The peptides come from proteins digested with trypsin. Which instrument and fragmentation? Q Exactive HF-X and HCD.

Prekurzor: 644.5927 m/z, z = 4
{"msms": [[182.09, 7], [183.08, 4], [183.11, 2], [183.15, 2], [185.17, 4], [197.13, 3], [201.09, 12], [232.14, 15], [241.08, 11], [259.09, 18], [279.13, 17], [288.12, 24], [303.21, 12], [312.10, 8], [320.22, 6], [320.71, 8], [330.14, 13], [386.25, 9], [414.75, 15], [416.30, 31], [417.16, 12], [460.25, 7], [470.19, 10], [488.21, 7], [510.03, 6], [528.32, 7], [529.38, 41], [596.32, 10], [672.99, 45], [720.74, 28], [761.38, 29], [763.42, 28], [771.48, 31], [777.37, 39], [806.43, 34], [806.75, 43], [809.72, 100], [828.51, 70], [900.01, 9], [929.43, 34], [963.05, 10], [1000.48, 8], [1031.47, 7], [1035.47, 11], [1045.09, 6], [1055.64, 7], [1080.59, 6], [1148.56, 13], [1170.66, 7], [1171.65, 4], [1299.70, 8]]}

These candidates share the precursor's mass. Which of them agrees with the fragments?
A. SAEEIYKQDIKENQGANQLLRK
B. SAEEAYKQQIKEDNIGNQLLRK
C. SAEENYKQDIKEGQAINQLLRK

The answer is B, SAEEAYKQQIKEDNIGNQLLRK. Per candidate, the matched b and y ions number 9 for A, 19 for B and 9 for C.

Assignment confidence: confident
Explained peaks:
  183.08 AE-18 internal
  201.09 AE internal
  241.08 EE-18 internal
  259.09 EE internal
  288.12 b3
  303.21 y2
  320.71 y5-17(2+)
  386.25 y6(2+)
  414.75 y7(2+)
  416.30 y3
  417.16 b4
  470.19 b5-18
  488.21 b5
  528.32 y9(2+)
  529.38 y4
  763.42 y19(3+)
  771.48 y6
  806.43 y20(3+)
  828.51 y7
  963.05 y16(2+)
  1035.47 b9
  1055.64 y9
  1148.56 b10
  1170.66 y10
  1299.70 y11